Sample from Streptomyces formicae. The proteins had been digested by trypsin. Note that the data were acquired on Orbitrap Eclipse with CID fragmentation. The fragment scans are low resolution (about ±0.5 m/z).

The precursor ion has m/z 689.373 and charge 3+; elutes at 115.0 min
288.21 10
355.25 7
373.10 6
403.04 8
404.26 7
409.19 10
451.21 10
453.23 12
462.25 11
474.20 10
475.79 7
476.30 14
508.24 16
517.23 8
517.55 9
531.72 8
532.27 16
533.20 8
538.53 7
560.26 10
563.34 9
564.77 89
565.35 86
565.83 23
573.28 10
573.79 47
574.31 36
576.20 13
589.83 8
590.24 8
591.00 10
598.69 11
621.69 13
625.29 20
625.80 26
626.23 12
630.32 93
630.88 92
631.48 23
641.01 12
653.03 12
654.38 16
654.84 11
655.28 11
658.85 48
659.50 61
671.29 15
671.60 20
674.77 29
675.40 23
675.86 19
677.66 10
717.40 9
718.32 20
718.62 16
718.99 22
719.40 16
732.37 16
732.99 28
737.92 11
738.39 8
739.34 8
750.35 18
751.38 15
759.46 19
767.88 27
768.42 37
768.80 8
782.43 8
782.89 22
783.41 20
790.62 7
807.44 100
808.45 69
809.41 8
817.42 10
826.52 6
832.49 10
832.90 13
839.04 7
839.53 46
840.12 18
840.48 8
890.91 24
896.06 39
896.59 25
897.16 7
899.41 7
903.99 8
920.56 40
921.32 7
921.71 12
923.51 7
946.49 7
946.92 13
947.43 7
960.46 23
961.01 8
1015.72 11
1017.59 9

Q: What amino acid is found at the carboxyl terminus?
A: Arginine [R].

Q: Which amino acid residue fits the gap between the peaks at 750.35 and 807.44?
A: Gap 57.09: glycine (G), residue mass 57.02.

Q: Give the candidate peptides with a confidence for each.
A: [+304.2071]-GADAVVESILGFAEDLR
Confidence: firm
Close rivals: none close

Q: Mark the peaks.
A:
- 288.21: y2
- 403.04: y3
- 517.23: b8++ or y9++
- 532.27: y4
- 564.77: b9-H2O++
- 573.79: b9++
- 625.29: y11++
- 630.32: b10++
- 658.85: b11++
- 674.77: y12++
- 718.32: b5
- 732.37: b12++ or y6-H2O
- 750.35: y6
- 768.42: b13++
- 807.44: y7
- 817.42: b6 or y15++
- 832.49: b14++
- 920.56: y8

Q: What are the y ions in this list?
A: y2, y3, y4, y6, y7, y8, y11 and y12.

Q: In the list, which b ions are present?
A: b5, b9, b10, b11, b13 and b14.

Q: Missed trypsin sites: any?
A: None present.

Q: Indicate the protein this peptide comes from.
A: Putative N-acetyl-glucosamine kinase 2, ROK family (KY5_3680, A0A291QAW2), residues 38 to 54.